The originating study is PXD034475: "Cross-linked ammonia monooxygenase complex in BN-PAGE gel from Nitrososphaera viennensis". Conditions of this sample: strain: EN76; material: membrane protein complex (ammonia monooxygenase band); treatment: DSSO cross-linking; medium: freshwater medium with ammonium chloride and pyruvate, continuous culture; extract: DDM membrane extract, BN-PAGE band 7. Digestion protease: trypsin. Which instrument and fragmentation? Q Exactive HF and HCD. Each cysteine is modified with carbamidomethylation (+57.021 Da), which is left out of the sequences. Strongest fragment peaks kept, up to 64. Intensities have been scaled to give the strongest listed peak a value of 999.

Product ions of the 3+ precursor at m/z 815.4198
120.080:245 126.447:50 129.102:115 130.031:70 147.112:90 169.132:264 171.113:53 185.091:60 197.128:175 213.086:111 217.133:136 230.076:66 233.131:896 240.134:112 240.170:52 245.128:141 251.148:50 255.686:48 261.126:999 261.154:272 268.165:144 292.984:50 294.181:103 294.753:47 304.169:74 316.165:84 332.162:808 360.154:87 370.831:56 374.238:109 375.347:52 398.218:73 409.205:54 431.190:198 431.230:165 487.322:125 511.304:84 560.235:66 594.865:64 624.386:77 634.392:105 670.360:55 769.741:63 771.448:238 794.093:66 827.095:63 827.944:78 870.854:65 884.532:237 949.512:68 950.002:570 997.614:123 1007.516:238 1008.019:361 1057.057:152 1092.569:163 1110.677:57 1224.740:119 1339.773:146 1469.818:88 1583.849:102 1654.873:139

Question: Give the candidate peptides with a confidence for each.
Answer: M[Oxidation]LAVDPFADEN[Deamidated]NLILHFLINK
Probability correct: 90%
Also possible: M[Oxidation]LAVDPFADENN[Deamidated]LILHFLINK (5%)

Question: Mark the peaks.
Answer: 261.126 (b2); 233.131 (a2); 332.162 (b3); 950.002 (y16^2); 1008.019 (y17^2 M+1); 261.154 (y2); 120.080 (F immonium); 1007.516 (y17^2); 771.448 (y6); 884.532 (y7); 431.190 (int. DPFA); 197.128 (b2-64); 431.230 (b4); 1057.057 (y18^2); 1339.773 (y11); 268.165 (b3-64); 245.128 (int. PF); 1654.873 (y14); 217.133 (int. PF-28); 487.322 (y4); 997.614 (y8); 1224.740 (y10); 129.102 (y1-18); 213.086 (int. DP); 374.238 (y3); 634.392 (y5); 1583.849 (y13); 147.112 (y1); 360.154 (int. DPF); 511.304 (int. ILHF); 316.165 (int. PFA); 827.944 (y14^2); 304.169 (a3); 398.218 (int. LHF); 230.076 (int. N[Deamidated]N); 560.235 (int. PFADE); 794.093 (precursor-64^3); 185.091 (int. DP-28); 171.113 (int. AV); 251.148 (int. LH)

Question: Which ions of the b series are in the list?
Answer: b2, b3 and b4.

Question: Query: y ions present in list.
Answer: y1, y2, y3, y4, y5, y6, y7, y8, y10, y11, y13, y14, y16, y17 and y18.

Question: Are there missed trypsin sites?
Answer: No missed sites.